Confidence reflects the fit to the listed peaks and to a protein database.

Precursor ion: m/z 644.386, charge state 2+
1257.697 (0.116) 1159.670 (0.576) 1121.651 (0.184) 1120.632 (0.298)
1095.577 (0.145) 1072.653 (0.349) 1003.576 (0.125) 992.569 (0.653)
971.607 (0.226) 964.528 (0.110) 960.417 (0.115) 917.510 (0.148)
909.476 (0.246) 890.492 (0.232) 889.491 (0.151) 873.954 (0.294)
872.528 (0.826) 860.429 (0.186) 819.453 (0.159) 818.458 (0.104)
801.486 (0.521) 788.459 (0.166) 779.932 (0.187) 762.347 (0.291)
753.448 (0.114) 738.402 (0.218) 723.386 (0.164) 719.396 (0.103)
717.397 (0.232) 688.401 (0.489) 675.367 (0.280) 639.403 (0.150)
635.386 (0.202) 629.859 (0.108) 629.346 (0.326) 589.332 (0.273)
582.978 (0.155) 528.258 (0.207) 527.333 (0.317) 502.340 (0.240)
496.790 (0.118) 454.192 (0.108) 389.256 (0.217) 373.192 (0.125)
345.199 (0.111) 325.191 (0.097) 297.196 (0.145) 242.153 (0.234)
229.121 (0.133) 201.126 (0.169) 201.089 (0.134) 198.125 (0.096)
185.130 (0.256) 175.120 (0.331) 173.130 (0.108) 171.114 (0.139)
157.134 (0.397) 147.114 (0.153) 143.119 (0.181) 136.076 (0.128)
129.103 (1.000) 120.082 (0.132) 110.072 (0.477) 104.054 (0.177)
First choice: KSTVALVAETLR (firm)
Elemental formula: C56H102N16O18; Theoretical neutral mass: 1286.7558 Da; Protein: ATP synthase subunit alpha (atpA, A0A4P6HP40); Neutral mass: 1286.757 Da; Order not shown by the fragments: A8-E9, T10-L11
Marked peaks: {"175.120": "y1", "389.256": "y3", "589.332": "y5", "688.401": "y6", "801.486": "y7", "872.528": "y8", "971.607": "y9", "1072.653": "y10", "1159.670": "y11", "198.125": "b2-H2O", "753.448": "b8-NH3", "635.386": "parent-H2O++"}
Likely co-fragmented peptide: LAGMIGMHGAPAANHLLTR, charge 3, m/z 644.35; its peaks: b2 185.130, b3 242.153, b4 373.192, y4 502.340, y9 992.569, y11 1120.632

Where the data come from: Recorded for this sample: material: cells; genotype: wild type; treatment: electron donor: methanol; dose: 20 mM; medium: sulfate basal medium with cobalt and vitamin B12; time: mid-exponential phase. The protein sample was treated with trypsin for digestion. Acquisition: HCD on Orbitrap Exploris 480.